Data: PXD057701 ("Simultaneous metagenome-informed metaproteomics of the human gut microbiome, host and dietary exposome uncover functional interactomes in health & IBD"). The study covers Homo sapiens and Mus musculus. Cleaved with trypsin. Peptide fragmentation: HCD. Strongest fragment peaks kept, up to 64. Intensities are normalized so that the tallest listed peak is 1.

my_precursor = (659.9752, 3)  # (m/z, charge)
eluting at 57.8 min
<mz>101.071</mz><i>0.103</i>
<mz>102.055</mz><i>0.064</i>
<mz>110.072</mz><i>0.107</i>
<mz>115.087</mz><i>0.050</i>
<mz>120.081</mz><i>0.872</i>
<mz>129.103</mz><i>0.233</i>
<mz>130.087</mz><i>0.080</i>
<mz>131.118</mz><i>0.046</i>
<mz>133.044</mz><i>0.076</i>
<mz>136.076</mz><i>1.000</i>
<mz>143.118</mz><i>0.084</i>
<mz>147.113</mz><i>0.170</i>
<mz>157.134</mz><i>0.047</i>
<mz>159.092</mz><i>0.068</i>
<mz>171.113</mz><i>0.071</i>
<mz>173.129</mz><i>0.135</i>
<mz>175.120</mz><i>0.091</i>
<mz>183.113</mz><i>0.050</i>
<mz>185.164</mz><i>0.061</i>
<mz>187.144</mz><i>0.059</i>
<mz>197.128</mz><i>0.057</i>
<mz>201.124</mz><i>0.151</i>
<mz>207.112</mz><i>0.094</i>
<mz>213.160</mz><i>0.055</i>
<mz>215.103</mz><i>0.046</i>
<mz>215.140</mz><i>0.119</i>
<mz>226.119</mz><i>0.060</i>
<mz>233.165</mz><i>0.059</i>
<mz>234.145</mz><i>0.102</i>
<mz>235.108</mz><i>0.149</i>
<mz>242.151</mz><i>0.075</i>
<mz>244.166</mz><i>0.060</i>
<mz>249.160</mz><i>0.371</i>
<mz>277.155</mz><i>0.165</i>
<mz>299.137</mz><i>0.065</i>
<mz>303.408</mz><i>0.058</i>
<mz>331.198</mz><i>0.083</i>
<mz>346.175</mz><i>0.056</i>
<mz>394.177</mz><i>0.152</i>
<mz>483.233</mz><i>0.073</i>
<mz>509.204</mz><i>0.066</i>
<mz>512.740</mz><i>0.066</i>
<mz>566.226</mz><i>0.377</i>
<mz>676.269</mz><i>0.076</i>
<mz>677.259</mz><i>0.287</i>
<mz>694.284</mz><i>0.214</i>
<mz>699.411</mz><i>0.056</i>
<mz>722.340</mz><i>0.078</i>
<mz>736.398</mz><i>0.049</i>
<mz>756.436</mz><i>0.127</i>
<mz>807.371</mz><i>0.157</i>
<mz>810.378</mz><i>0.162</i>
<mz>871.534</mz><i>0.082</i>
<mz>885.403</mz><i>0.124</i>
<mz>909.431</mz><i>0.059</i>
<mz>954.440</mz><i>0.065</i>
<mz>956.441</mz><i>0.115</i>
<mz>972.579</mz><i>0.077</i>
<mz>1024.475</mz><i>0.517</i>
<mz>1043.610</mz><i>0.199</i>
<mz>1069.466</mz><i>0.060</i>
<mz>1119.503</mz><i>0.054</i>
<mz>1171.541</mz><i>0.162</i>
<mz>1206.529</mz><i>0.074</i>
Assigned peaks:
147.113: y1 +K
234.145: y2 +S
394.177: y3 +C[Carbamidomethyl]
509.204: y4 +D
566.226: y5 +G
694.284: y6 +Q
807.371: y7 +L
954.440: y8 +F
1069.466: y9 +D
483.233: b3 +YYR
810.378: b6 +PTE
1024.475: b8 +VD
512.740: b8²⁺
1171.541: b9 +F
129.103: y1-H2O
130.087: y1-NH3
676.269: y6-H2O
677.259: y6-NH3
299.137: a2
215.103: int. VD
242.151: int. LQ
101.071: immonium Q
102.055: immonium E
120.081: immonium F
133.044: immonium C(cam)
136.076: immonium Y
Leading candidate: YYRPTEVDFLQGDC[Carbamidomethyl]SK
Confidence: very high
Modifications: carbamidomethylation on C14 | Precursor mass error: +5.0 ppm | Cleavages seen: 11 of 15 | Species: Mus musculus | Observed mass: 1976.904 Da | Stretches of unproven order: Y1-R3, P4-E6